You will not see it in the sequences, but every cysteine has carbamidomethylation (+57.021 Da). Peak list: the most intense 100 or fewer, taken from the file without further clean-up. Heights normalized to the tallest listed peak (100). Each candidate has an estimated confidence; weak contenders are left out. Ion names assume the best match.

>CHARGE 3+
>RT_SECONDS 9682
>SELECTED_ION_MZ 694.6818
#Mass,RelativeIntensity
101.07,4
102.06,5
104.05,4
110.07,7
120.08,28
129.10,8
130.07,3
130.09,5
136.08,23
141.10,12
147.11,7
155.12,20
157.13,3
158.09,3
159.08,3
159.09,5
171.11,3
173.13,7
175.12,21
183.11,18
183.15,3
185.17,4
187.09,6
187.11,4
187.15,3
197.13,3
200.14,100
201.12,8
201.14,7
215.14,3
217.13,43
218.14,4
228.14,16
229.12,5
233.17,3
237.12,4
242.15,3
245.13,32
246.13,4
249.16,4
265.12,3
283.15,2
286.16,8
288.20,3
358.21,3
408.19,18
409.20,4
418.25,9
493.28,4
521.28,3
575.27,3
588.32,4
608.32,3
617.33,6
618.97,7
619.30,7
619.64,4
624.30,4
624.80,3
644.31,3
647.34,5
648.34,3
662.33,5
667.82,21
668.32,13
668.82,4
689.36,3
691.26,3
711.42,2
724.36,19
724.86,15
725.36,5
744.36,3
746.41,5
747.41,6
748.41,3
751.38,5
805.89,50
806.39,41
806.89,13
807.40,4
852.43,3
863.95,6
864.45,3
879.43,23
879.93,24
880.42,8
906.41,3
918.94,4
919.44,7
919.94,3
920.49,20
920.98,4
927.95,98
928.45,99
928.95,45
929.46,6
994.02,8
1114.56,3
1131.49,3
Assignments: 102.06 = immonium E; 120.08 = immonium F; 136.08 = immonium Y; 158.09 = y1-NH3; 173.13 = int. IS-CO; 175.12 = y1; 183.11 = int. IS-H2O; 187.11 = int. SV; 200.14 = a2; 201.12 = int. IS; 201.14 = a2 M+1; 217.13 = int. PF-CO; 218.14 = int. PF-CO M+1; 228.14 = b2; 245.13 = int. PF; 246.13 = int. PF M+1; 358.21 = int. IPF; 408.19 = int. PFY; 409.20 = int. PFY M+1; 418.25 = y3; 521.28 = int. IPFY; 608.32 = int. PFYIS; 618.97 = y15+++; 619.30 = y15+++ M+1; 619.64 = y15+++ M+2; 624.30 = y10++; 624.80 = y10++ M+1; 644.31 = y5-H2O; 662.33 = y5; 667.82 = y11++; 668.32 = y11++ M+1; 668.82 = y11++ M+2; 724.36 = y12++; 724.86 = y12++ M+1; 725.36 = y12++ M+2; 805.89 = y13++; 806.39 = y13++ M+1; 806.89 = y13++ M+2; 807.40 = y13++ M+3; 879.43 = y14++; 879.93 = y14++ M+1; 880.42 = y14++ M+2; 918.94 = y15-H2O++; 919.44 = y15-NH3++; 919.94 = y15-NH3++ M+1; 927.95 = y15++; 928.45 = y15++ M+1; 928.95 = y15++ M+2; 929.46 = y15++ M+3; 1131.49 = y9-NH3
First choice: NIPFYISVLEEN[Deamidated]EDSRR
Match probability: 99%
Alternatives: none found
Modifications: deamidation on N12 | Formula: C91H140N24O32 | Precursor mass error: +8.2 ppm | Share of listed intensity explained: 78% | Bonds covered: 9 of 16 | Protein match: Glycine N-acyltransferase-like protein 1 (GLYATL1, Q969I3) | Protein's organism: Homo sapiens | Measured neutral mass: 2081.024 Da | Order not fixed by the main ion series: N1-I2, V8-N12, E13-D14, S15-R16

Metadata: The origin of the sample is Homo sapiens. Recorded for this sample: method: Q Exactive, LC-MS/MS. Proteolysis: trypsin. Fragmentation | HCD.